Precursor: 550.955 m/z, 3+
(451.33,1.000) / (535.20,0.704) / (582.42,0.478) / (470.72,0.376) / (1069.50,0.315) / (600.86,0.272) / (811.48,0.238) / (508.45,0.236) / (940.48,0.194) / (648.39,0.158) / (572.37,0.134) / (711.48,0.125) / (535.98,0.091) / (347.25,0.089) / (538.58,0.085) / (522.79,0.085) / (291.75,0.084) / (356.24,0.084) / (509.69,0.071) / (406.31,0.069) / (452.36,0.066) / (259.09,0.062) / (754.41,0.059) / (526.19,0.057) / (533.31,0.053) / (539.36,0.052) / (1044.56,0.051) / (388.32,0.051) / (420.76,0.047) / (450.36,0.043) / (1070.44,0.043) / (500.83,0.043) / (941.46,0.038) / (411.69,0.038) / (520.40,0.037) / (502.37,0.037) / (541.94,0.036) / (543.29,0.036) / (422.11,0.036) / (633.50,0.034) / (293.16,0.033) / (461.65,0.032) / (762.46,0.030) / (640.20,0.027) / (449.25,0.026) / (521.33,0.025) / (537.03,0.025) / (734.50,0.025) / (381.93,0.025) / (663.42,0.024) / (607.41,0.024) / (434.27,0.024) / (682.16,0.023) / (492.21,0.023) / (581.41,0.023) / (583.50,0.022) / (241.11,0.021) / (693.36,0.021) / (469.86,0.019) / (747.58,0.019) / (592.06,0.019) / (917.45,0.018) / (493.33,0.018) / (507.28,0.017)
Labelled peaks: {"451.33": "y1", "582.42": "y2", "291.75": "y2²⁺", "711.48": "y3", "356.24": "y3²⁺", "420.76": "y4²⁺", "502.37": "y5²⁺", "434.27": "b1", "533.31": "b2", "648.39": "b3", "811.48": "b4", "940.48": "b5", "470.72": "b5²⁺", "1069.50": "b6", "535.20": "b6²⁺", "452.36": "y1 iso1", "583.50": "y2 iso1", "941.46": "b5 iso1", "1070.44": "b6 iso1"}
Top candidate: (+304.21)-EVDYEEMK(+304.21)
How sure: 99%
PTMs: a TMTpro tag on the N-terminus and a TMTpro tag on K8
Intensity explained: 64%
Cleavages seen: 7 of 7
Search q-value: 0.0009
Organism: Homo sapiens
Measured neutral mass: 1649.843 Da
Residues the ladder does not order: none

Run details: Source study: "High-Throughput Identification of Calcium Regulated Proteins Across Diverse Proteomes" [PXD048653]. Sample: Homo sapiens. Sample conditions: strain: HEK293T; material: cell lysate, soluble fraction after heating; treatment: thermal gradient 42-62 °C (PISA); fraction: 3. Digestion protease: trypsin. Tandem mass spectra were obtained on Orbitrap Eclipse by means of CID fragmentation. Fragments were measured at unit resolution, so match them within 0.5 m/z.